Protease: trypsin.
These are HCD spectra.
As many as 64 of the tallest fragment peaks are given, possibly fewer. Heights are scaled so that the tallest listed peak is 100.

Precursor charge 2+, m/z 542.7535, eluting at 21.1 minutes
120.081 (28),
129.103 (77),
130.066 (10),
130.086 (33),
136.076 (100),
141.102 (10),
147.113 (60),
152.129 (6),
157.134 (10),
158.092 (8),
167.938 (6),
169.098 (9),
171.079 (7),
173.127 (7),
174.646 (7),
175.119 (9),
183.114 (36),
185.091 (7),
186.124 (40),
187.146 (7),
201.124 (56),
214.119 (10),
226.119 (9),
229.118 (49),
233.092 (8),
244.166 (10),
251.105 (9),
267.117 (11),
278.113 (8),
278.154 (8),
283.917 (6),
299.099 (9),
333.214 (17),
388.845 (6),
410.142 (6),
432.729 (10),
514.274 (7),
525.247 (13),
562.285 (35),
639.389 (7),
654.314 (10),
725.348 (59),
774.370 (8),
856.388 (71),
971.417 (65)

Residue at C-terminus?
It is lysine (K).

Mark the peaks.
147.113 = y1 +K; 333.214 = y3 +SV; 562.285 = y5 +ND; 725.348 = y6 +Y; 856.388 = y7 +M; 971.417 = y8 +D; 229.118 = b2 +LD; 129.103 = y1-H2O; 130.086 = y1-NH3; 201.124 = a2; 278.113 = internal YN; 410.142 = internal DMY; 136.076 = imm Y

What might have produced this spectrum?
* LDMYNDSVK: 99%